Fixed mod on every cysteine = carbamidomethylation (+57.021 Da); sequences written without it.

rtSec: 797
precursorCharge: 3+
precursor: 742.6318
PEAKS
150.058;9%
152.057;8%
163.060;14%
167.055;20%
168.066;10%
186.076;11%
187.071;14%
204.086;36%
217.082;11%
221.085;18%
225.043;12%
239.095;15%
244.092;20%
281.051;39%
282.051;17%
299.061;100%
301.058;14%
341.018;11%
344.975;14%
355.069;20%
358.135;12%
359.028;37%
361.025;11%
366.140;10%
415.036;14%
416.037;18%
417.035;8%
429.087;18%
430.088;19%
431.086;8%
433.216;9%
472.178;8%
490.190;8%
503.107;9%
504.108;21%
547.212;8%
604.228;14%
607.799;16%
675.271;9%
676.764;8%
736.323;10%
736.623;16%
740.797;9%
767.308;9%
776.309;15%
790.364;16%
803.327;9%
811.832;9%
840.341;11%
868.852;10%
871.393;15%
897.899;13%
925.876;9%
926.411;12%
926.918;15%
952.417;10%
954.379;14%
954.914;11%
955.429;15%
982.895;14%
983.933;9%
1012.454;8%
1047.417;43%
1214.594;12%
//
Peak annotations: {"y6": 490.190, "y7": 547.212, "y8": 604.228, "y9": 675.271, "y11": 803.327, "b2": 217.082, "b17++": 676.764, "b19++": 740.797, "b20++": 776.309, "b21++": 811.832, "b22++": 840.341, "b23++": 868.852, "b25++": 925.876, "b26++": 954.379, "b27++": 982.895, "b28++": 1047.417, "y2-H2O": 244.092, "y4-H2O": 358.135, "y6-H2O": 472.178, "b20-H2O++": 767.308, "precursor-H2O+++": 736.623}
Possible sequences:
- TDNAGDQHGGGGGGGGGAGAAGGGGGGEN [0.90]
Monoisotopic mass: 2224.8714 Da; Share of listed intensity explained: 27%; Observed mass: 2224.874 Da

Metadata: Proteolysis was carried out with trypsin. For these spectra the fragmentation method was HCD.